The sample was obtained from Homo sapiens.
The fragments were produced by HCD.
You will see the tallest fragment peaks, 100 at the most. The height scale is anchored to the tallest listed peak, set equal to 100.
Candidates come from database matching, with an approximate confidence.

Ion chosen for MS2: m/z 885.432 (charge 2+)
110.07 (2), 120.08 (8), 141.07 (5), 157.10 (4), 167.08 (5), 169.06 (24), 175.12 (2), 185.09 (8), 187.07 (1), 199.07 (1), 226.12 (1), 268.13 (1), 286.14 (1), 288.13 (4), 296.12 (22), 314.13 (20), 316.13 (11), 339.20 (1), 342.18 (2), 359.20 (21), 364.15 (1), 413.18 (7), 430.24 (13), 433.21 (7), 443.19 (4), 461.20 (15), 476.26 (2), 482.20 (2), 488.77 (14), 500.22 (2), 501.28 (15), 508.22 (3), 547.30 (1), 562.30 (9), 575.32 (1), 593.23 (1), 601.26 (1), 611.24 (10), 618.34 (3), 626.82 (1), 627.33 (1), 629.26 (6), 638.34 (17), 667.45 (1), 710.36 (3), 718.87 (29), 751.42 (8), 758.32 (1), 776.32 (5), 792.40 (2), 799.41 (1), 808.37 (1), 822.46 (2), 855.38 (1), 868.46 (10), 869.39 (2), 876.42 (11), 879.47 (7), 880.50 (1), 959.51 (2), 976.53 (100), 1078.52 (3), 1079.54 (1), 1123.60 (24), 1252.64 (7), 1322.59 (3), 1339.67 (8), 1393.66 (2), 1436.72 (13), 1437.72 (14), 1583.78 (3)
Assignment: [Acetyl]-SGFPSEFPGALHAAPSR
How sure: 0.99
Theoretical neutral mass: 1768.8533 Da
Explained intensity: 86%
Measured neutral mass: 1768.849 Da
Fragment assignments: 110.07 = imm H; 120.08 = imm F; 157.10 = int PS-CO; 167.08 = int PS-H2O; 169.06 = b2-H2O+; 175.12 = y1+; 185.09 = int PS; 187.07 = b2+; 226.12 = int PGA; 296.12 = int PSE-H2O; 314.13 = int PSE; 316.13 = b3-H2O+; 339.20 = int PGAL; 342.18 = y3-NH3+; 359.20 = y3+; 364.15 = int SEF; 413.18 = b4-H2O+; 430.24 = y4+; 461.20 = int FPSE; 476.26 = int PGALH; 488.77 = y10++; 500.22 = b5-H2O+; 501.28 = y5+; 547.30 = int PGALHA; 562.30 = y11++; 626.82 = y12++; 629.26 = b6-H2O+; 638.34 = y6+; 710.36 = y14-NH3++; 718.87 = y14++; 751.42 = y7+; 776.32 = b7-H2O+; 792.40 = y15++; 822.46 = y8+; 876.42 = precursor-H2O++; 879.47 = y9+; 959.51 = y10-NH3+; 976.53 = y10+; 1123.60 = y11+; 1252.64 = y12+; 1339.67 = y13+; 1393.66 = b14-H2O+; 1436.72 = y14+; 1437.72 = y14+ M+1; 1583.78 = y15+